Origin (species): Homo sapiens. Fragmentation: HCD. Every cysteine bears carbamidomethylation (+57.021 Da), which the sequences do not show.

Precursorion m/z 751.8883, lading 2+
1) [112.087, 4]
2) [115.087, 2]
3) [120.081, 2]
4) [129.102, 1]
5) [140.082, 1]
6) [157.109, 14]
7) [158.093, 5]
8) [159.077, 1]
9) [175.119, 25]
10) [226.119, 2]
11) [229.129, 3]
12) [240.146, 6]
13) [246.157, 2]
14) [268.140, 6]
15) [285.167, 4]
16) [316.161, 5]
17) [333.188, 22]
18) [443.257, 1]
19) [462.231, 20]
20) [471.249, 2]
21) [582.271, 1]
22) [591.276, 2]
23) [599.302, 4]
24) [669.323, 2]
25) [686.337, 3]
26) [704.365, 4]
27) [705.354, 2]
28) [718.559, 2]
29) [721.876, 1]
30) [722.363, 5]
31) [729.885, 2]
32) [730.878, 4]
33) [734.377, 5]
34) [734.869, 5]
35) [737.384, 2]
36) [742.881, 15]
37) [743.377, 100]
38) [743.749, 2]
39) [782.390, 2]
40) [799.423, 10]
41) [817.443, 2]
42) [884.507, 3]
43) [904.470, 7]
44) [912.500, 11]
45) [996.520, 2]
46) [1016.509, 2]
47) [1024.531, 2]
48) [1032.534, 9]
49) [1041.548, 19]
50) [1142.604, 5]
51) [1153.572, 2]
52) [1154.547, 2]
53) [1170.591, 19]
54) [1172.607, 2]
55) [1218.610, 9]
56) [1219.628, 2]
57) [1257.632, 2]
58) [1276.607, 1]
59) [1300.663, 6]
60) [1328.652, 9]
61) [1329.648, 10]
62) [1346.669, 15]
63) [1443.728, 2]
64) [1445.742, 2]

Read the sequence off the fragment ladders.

From precursor m/z 751.8883 and charge 2+, the neutral mass comes to 1501.762 Da.

y-ion series, C-terminus onward, starting at 19.018 (water plus a proton):
y1 175.119: +156.101 = R
y2 246.157: +71.038 = A
y3 333.188: +87.031 = S
y4 462.231: +129.043 = E
y5 591.276: +129.045 = E
y6 704.365: +113.089 = L/I
y7 817.443: +113.078 = L/I
y8 904.470: +87.027 = S
y9 1032.534: +128.064 = Q
y10 1218.610: +186.076 = W
y11 1346.669: +128.059 = Q
MH+ exceeds the last y ion by 156.10, corresponding to R

From the N-terminus, the b series, with one proton (1.007) as its origin:
b2 285.167: +284.160 = a gap that fits Q + R (order open)
b3 471.249: +186.082 = W
b4 599.302: +128.053 = Q
b5 686.337: +87.035 = S
b6 799.423: +113.086 = L/I
b7 912.500: +113.077 = L/I
b8 1041.548: +129.048 = E
b9 1170.591: +129.043 = E
b10 1257.632: +87.041 = S
b11 1328.652: +71.020 = A
Final b -> MH+ less water: 156.11 = R

Answer: the peptide is RQWQSLIEESAR, with calculated mass 1501.764 Da. Note that the steps do not separate L from I.

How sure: 99%
Assigned peaks: y1 at 175.119, y2 at 246.157, y3 at 333.188, y4 at 462.231, y5 at 591.276, y6 at 704.365, y7 at 817.443, y8 at 904.470, y9 at 1032.534, y10 at 1218.610, y11 at 1346.669, b2 at 285.167, b3 at 471.249, b4 at 599.302, b5 at 686.337, b6 at 799.423, b7 at 912.500, b8 at 1041.548, b9 at 1170.591, b10 at 1257.632, b11 at 1328.652, y1-H2O at 157.109, y1-NH3 at 158.093, y2-NH3 at 229.129, y3-NH3 at 316.161, y11-NH3 at 1329.648, b2-NH3 at 268.140, b4-NH3 at 582.271, b6-NH3 at 782.390, b8-NH3 at 1024.531, b9-NH3 at 1153.572, a3 at 443.257, a7 at 884.507, a11 at 1300.663, precursor-H2O^2 at 742.881, precursor-NH3^2 at 743.377, int SA at 159.077, Imm-R-NH3 at 112.087